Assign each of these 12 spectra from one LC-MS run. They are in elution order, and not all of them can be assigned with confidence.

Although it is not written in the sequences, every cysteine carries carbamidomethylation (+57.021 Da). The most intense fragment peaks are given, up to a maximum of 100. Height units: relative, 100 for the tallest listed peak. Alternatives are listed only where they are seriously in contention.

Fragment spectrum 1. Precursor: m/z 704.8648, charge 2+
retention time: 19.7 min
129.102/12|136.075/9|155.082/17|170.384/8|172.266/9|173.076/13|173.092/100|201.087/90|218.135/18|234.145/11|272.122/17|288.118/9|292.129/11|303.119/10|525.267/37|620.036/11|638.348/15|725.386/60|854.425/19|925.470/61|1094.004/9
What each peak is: none
Best match: no peptide assigned

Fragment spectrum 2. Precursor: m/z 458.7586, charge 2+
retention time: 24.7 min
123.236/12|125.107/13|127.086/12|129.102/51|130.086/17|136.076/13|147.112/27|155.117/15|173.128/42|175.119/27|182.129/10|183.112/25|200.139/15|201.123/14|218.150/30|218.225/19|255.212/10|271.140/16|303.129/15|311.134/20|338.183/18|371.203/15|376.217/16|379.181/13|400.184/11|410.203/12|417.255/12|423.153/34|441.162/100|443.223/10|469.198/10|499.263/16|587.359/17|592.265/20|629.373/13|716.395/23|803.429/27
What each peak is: 129.102: y1-H2O, 130.086: y1-NH3, 147.112: y1, 173.128: a2, 183.112: b2-H2O, 200.139: y2-H2O, 201.123: b2, 218.150: y2, 271.140: int(AQA), 400.184: int(EAQA), 587.359: y6, 716.395: y7, 803.429: y8
Best match: LSEAQAVAK - 0.90
PTMs: none | Elemental formula: C39H69N11O14 | Order taken from the database: A4-V7

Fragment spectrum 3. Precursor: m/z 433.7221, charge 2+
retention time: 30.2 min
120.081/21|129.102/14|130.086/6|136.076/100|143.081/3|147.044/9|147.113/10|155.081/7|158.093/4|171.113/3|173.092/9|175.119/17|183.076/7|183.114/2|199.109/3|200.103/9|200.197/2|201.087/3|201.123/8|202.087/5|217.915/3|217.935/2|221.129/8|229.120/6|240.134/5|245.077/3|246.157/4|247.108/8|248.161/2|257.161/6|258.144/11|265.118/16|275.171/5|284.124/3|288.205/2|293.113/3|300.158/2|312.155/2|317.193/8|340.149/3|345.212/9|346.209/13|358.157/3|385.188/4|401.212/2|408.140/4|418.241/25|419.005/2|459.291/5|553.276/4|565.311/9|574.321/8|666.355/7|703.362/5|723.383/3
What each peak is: 120.081: immonium F, 158.093: y1-NH3, 173.092: a2, 175.119: y1, 183.076: b2-H2O, 201.087: b2, 246.157: y2, 284.124: b3-H2O, 317.193: y3, 401.212: y4-NH3, 418.241: y4, 565.311: y5, 666.355: y6
Best match: EATFTAAR - 0.95
PTMs: none | Elemental formula: C37H59N11O13 | Protein: EDC4-like protein pdc1 beta-propeller domain-containing protein (KXV57_001814, A0A9P8NCC5) | Order taken from the database: E1-A2

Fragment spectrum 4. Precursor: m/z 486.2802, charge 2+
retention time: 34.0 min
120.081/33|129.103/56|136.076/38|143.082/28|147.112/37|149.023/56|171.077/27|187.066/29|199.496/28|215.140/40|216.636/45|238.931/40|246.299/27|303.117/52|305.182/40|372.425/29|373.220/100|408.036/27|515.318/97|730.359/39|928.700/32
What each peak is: none
Best match: no confident match

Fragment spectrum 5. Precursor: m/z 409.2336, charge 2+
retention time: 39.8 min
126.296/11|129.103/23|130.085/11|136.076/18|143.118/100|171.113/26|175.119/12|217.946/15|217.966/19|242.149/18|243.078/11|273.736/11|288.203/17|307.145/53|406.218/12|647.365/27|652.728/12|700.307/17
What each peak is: 129.103: y1-H2O, 130.085: y1-NH3, 143.118: a2, 171.113: b2, 242.149: b3, 307.145: y2, 406.218: y3, 647.365: y6
Best match: AVAGLVCK - 0.55

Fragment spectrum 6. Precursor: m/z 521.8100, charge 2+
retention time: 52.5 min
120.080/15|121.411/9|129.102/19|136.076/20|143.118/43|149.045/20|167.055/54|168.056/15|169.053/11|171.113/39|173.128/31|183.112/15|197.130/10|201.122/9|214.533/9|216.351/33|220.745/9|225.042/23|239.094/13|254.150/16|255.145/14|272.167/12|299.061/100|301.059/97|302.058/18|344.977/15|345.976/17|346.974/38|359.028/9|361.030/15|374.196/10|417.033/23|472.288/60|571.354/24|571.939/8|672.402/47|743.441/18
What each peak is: none
Best match: unknown

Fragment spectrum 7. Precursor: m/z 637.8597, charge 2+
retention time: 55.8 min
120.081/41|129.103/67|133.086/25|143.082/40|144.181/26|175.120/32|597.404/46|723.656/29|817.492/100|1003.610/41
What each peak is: 143.082: b2, 175.120: y1, 597.404: y5, 817.492: y7, 1003.610: y9
Best match: AAESVGYPIIVR - 0.90
PTMs: none | Elemental formula: C58H95N15O17 | Protein: Carbamoyl phosphate synthase arginine-specific large chain, mitochondrial (ARG4, A0A9P8NEK4) | Order taken from the database: S4-V5, G6-Y7, P8-V11

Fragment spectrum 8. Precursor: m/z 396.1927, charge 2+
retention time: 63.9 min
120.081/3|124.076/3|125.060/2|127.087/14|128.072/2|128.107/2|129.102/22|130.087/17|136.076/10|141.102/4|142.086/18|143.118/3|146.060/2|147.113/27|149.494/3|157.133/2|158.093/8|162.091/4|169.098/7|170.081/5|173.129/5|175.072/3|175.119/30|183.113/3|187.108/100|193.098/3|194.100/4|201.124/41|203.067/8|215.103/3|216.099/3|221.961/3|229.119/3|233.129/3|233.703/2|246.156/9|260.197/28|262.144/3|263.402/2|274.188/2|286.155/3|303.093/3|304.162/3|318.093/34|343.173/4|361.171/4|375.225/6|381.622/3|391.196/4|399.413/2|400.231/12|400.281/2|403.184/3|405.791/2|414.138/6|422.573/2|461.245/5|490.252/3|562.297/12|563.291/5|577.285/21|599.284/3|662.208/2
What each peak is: 129.102: y1-H2O, 130.087: y1-NH3, 147.113: y1, 187.108: a2, 215.103: b2, 260.197: y2, 318.093: int(SDD), 375.225: y3, 490.252: y4, 577.285: y5
Best match: DVSDDIK - 0.75

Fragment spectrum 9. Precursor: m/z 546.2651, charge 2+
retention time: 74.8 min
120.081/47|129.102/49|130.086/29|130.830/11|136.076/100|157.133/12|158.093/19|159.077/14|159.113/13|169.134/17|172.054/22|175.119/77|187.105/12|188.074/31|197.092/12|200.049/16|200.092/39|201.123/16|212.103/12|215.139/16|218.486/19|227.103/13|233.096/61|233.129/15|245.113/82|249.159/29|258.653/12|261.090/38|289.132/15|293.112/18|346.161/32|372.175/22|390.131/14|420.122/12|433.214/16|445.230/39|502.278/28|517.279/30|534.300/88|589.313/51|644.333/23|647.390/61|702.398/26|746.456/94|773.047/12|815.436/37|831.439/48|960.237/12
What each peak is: 158.093: y1-NH3, 175.119: y1, 233.096: a2, 261.090: b2, 289.132: y2-NH3, 372.175: int(EEI), 390.131: b3, 502.278: y4, 589.313: y5, 702.398: y6, 831.439: y7
Best match: MEEISPVMR - 0.90
PTMs: none | Elemental formula: C45H78N12O15S2 | Protein: NADH-ubiquinone oxidoreductase 78 kDa subunit, mitochondrial (NUO78, A0A229Y234) | Order taken from the database: M1-E2, P6-M8

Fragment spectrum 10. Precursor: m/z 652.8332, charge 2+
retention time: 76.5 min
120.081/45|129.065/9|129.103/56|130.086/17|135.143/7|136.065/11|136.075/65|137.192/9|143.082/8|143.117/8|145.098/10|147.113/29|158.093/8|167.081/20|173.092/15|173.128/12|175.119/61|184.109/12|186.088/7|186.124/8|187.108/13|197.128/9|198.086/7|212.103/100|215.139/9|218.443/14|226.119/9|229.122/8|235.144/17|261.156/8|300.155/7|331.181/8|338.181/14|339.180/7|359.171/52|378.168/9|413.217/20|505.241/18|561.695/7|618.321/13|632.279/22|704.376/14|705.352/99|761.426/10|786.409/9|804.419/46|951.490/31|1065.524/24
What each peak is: 120.081: immonium F, 143.082: b2, 158.093: y1-NH3, 175.119: y1, 359.171: int(PNF), 505.241: y4, 618.321: y5, 705.352: y6, 786.409: y7-H2O, 804.419: y7, 951.490: y8, 1065.524: y9
Best match: AAPNFVSINTDR - 0.99
PTMs: none | Elemental formula: C56H89N17O19 | Protein: Tryprostatin B 6-hydroxylase (KXV57_007302, A0A9P8SS88) | Order taken from the database: N9-D11

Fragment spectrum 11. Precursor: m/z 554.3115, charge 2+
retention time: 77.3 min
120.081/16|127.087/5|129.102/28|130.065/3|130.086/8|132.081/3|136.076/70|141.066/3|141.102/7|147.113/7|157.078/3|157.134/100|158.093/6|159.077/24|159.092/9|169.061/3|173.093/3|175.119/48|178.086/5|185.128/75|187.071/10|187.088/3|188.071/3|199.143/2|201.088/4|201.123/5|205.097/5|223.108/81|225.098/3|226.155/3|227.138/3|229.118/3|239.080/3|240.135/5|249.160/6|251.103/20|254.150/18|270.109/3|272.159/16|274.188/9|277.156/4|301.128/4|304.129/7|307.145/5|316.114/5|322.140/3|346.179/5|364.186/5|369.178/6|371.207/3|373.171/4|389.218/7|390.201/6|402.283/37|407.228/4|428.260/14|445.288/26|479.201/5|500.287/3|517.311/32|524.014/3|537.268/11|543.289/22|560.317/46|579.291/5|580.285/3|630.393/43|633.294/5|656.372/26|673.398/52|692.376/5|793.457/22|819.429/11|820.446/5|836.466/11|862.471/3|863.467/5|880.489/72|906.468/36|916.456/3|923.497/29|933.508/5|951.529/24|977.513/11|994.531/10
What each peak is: none
Best match: unknown

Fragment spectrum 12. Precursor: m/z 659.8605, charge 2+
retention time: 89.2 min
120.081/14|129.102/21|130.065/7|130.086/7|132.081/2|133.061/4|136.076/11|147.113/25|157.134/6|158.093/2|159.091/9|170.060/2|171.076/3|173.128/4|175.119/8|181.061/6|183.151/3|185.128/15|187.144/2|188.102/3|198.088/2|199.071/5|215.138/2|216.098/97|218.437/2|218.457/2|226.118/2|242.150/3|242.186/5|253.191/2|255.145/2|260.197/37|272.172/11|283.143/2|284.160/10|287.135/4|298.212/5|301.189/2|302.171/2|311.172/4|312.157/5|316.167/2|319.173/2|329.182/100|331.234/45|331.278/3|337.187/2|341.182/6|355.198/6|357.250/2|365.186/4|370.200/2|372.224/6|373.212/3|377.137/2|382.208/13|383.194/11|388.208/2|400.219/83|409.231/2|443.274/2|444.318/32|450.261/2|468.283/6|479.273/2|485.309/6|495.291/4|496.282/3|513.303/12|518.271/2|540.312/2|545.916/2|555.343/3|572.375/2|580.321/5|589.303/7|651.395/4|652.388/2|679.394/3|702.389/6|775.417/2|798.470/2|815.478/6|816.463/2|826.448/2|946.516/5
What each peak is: 158.093: y1-NH3, 171.076: b2-H2O, 175.119: y1, 284.160: b3-H2O, 302.171: b3, 319.173: y3, 355.198: b4-H2O, 373.212: b4, 518.271: y5, 589.303: y6, 702.389: y7, 815.478: y8, 946.516: y9
Best match: STLAMLLAQASGR - 0.85
PTMs: none | Elemental formula: C55H99N17O18S | Protein: HECT-type E3 ubiquitin transferase (KXV57_006736, A0A9P8SXJ9) | Order taken from the database: S1-L3, Q9-A10, S11-G12

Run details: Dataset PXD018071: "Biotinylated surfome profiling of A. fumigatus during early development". The material is from Aspergillus fumigatus CEA10. Conditions of this sample: strain: CEA10; extract: SDS buffer extract. Enzyme: trypsin. Measured on Q Exactive HF.